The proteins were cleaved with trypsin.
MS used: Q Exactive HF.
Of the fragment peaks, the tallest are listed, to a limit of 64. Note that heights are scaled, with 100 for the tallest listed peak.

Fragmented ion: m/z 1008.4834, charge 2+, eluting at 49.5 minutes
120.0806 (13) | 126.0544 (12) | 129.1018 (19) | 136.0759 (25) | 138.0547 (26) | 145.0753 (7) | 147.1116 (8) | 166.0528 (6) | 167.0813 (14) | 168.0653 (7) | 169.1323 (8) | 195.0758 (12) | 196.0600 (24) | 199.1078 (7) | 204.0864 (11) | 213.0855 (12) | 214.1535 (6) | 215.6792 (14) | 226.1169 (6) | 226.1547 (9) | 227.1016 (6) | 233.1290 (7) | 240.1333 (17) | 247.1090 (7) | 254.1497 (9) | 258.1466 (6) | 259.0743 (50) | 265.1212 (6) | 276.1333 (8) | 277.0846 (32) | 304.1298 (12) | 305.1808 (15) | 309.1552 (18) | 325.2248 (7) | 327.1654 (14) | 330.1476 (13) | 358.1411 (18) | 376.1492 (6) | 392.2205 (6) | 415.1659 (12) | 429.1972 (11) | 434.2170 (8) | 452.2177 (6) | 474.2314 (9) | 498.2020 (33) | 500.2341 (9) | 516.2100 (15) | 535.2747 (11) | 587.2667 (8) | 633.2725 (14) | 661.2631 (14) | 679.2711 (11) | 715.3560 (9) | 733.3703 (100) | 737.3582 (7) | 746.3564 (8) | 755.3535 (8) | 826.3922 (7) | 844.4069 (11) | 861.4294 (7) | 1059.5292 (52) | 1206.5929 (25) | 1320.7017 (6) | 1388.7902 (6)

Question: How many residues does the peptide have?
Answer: The peptide is 18 residues long.

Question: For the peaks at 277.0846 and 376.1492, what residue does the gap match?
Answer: For a gap of 99.0646, the match is valine (V), with residue mass 99.0684.

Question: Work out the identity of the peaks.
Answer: 733.3703 y7+ | 1059.5292 y10+ | 259.0743 b2-H2O+ | 277.0846 b2+ | 1206.5929 y11+ | 136.0759 imm(Y) | 129.1018 y1-H2O+ | 358.1411 b3-H2O+ | 309.1552 int PTQ-H2O | 305.1808 y3+ | 516.2100 b5-H2O+ | 327.1654 int PTQ | 120.0806 imm(F) | 304.1298 int M(ox)VG | 213.0855 b2-CH4SO+ | 415.1659 b4-H2O+ | 679.2711 b6-H2O+ | 844.4069 y8-NH3+ | 429.1972 int PTTE | 535.2747 y5+ | 500.2341 int PTTEA | 715.3560 y7-H2O+ | 474.2314 int FPTQ | 434.2170 y4+ | 587.2667 int PTTEAS | 147.1116 y1+ | 199.1078 int PT | 861.4294 y8+ | 247.1090 int M(ox)V | 376.1492 b3+ | 226.1169 int QP

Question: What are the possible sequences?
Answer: EM(ox)VGTYIFPTQPTTEASK
Conf.: 99%
Runners-up: -

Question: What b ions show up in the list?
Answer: b2 and b3.

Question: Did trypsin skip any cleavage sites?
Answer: It has none.

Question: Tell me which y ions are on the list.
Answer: y1, y3, y4, y5, y7, y8, y10 and y11.

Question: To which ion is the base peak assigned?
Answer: At m/z 733.3703: y7+, corresponding to the last 7 residues (PTTEASK), charge 1+.